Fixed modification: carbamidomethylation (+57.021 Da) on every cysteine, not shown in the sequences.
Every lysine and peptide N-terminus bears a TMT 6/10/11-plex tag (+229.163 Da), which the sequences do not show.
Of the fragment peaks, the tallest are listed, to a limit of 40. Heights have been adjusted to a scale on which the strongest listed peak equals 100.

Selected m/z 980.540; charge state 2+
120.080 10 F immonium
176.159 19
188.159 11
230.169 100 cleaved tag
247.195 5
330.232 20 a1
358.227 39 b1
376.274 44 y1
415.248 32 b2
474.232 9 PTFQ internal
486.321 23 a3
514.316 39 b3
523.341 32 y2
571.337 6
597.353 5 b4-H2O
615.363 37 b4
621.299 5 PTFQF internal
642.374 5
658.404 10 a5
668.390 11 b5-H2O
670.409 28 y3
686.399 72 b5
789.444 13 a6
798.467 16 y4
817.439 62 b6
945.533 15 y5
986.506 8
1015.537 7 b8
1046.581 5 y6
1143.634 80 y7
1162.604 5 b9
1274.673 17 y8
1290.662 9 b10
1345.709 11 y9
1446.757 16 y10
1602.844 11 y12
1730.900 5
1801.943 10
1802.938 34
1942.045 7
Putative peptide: QGVTAMPTFQFFK (confident)
Elemental formula: C87[13C]8H144N18[15N]2O22S
Theoretical neutral mass: 1959.0694 Da
Intensity explained: 88%
Bond coverage: 12 of 12
From protein: Thioredoxin-like protein 1 (NEMVEDRAFT_v1g165919, A7S3A4)
Residues: 76-88
Organism: Nematostella vectensis
Neutral mass: 1959.065 Da
Residues whose order the peaks leave open: none

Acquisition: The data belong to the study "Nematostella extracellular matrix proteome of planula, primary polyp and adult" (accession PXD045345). This one is from Nematostella vectensis. Sample details: material: decellularized mesoglea (extracellular matrix). For digestion, trypsin was used. MS instrument: Q Exactive.